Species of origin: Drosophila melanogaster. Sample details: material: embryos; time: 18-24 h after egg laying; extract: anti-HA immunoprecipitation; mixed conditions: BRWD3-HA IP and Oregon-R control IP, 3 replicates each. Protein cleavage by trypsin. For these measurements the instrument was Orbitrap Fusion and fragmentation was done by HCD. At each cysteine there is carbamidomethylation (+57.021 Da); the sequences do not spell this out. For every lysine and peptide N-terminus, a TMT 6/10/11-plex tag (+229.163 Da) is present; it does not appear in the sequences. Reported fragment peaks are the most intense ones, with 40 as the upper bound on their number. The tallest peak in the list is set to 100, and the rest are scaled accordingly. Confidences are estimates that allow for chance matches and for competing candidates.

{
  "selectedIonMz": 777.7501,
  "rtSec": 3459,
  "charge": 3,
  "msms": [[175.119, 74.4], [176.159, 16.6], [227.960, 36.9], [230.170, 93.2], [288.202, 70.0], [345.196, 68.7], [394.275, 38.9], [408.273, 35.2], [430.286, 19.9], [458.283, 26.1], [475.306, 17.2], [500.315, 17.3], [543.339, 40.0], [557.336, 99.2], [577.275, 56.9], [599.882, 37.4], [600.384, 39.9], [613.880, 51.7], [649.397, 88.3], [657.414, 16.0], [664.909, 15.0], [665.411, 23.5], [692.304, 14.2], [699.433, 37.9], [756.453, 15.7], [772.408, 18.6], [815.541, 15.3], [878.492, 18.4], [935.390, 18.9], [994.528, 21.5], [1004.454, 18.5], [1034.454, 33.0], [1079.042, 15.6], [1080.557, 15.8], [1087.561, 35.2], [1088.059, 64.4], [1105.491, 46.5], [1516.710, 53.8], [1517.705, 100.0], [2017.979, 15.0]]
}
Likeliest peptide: DLKPSNIAVNEDCELR, probability 99%
Modified residues: only the fixed ones
Calculated monoisotopic mass: 2330.2306 Da
Explained intensity: 57%
Bond coverage: 12 of 15
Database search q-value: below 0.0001
Observed mass: 2330.228 Da
Residues whose order the peaks leave open: P4-S5, N10-E11, C13-E14
Interpreted peaks:
  175.119 y1+
  230.170 intact tag
  288.202 y2+
  345.196 b1+
  408.273 b3++
  430.286 a2+
  458.283 b2+
  500.315 b5++
  557.336 b6++
  577.275 y4+
  613.880 b7++
  649.397 b8++
  692.304 y5+
  815.541 b3+
  935.390 y7+
  1034.454 y8+
  1105.491 y9+
  1516.710 y13+